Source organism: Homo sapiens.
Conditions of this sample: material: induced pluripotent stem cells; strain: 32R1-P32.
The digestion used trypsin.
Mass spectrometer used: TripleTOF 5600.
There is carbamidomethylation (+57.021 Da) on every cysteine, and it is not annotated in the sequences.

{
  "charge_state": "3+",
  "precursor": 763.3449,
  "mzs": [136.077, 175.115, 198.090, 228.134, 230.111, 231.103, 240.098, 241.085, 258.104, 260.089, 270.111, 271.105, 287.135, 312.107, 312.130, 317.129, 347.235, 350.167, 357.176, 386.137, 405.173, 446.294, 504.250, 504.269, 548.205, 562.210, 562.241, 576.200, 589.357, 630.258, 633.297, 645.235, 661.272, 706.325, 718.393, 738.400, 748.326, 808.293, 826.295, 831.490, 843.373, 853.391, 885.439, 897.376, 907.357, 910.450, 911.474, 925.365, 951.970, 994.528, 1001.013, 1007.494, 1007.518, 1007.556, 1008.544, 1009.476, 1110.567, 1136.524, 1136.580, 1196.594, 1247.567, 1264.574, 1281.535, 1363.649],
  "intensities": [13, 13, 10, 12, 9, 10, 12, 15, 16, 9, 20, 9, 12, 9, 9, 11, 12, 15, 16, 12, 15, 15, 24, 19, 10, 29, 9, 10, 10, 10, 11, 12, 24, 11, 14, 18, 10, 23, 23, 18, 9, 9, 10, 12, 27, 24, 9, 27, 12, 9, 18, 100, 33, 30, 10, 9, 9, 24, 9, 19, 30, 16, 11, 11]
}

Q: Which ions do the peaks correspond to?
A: {"1007.494": "y9", "1247.567": "y11-NH3", "562.210": "internal-PGDYE", "907.357": "b9-H2O", "925.365": "b9", "504.250": "y9++", "910.450": "y8", "1136.524": "y10", "808.293": "b8-H2O", "826.295": "b8", "738.400": "y6", "357.176": "internal-VQE", "1264.574": "y11", "350.167": "internal-VSY", "446.294": "y4", "136.077": "Imm-Y", "645.235": "b7-H2O", "347.235": "y3", "897.376": "a9", "1363.649": "y12", "1281.535": "b12", "576.200": "b6", "260.089": "b3"}

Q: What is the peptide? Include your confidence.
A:
#1 DGSCGVSYVVQEPGDYEVSIK (99%)

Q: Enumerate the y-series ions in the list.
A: y3, y4, y6, y8, y9, y10, y11 and y12.

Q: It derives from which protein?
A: Filamin-C (FLNC, Q14315), residues 2366 to 2386.